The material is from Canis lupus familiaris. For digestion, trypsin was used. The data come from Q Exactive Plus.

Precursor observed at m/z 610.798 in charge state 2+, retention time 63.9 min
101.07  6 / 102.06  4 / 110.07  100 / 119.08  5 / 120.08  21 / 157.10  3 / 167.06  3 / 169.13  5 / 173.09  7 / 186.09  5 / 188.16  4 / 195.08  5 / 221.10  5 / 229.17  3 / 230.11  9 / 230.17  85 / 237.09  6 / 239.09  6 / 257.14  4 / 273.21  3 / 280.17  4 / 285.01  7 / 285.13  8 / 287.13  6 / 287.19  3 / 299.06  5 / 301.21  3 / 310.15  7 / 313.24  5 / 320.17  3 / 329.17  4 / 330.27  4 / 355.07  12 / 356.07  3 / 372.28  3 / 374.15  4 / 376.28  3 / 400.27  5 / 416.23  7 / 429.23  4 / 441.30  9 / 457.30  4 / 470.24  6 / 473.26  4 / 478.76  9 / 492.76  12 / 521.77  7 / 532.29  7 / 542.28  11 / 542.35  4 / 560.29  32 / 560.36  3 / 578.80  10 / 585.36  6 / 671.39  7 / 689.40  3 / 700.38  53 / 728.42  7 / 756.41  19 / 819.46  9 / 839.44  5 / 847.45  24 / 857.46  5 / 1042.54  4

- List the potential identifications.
  1) [+229.1629]-GLGQDFHM[+15.9949]A - 99%

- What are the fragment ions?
  237.09 [y_2]; 374.15 [y_3]; 287.19 [b_1]; 400.27 [b_2]; 457.30 [b_3]; 585.36 [b_4]; 700.38 [b_5]; 847.45 [b_6]; 492.76 [b_7++]; 173.09 [y_2-CH4SO]; 310.15 [y_3-CH4SO]; 372.28 [a_2]; 819.46 [a_6]; 578.80 [prec-CH4SO++]; 101.07 [imm Q]; 110.07 [imm H]; 120.08 [imm F]; 230.17 [intact tag]